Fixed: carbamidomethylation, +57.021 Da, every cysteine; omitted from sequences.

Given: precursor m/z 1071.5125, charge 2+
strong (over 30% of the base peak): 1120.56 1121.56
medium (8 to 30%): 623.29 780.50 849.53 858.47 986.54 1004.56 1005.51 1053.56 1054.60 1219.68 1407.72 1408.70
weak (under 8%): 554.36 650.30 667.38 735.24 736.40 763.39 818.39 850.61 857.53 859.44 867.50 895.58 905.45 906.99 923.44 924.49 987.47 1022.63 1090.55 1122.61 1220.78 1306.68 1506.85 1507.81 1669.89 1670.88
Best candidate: SGGATVYVTSVPQFNTTEQR
Posterior probability: 90%
Other contenders: -
Mods: none | Molecular formula: C92H144N26O33 | Theoretical neutral mass: 2141.0389 Da | Precursor mass error: -13.3 ppm | Bonds covered: 6 of 19 | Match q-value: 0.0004 | From protein: Lactonizing lipase (MXAN_5522, Q1D108) | Position in protein: 73-92 | Protein's organism: Myxococcus xanthus | Residues whose order the peaks leave open: S1-V6, P12-R20
Ion assignments:
y9	1120.56
y10	1219.68
y11	1306.68
y12	1407.72
y13	1506.85
y14	1669.89
b10	923.44
b11	1022.63
b9-H2O	818.39
b10-H2O	905.45
b11-H2O	1004.56
y9 iso1	1121.56
y10 iso1	1220.78
y12 iso1	1408.70
y13 iso1	1507.81
y14 iso1	1670.88

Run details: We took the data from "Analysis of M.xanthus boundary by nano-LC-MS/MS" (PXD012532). Organism of origin: Myxococcus xanthus DK 1622. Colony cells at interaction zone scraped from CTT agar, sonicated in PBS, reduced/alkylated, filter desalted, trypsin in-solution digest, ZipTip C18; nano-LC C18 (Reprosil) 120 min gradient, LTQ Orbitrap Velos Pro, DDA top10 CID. The sample: strain: DK1622; material: colony cells from interaction zone; medium: CTT agar (1.5%); pairing: wild type with wild type (non-boundary); genotype: wild type. The digesting enzyme was trypsin. The instrument in this experiment was LTQ Orbitrap Velos; ions were fragmented by CID. Fragment masses are of low resolution, good to about 0.5 m/z.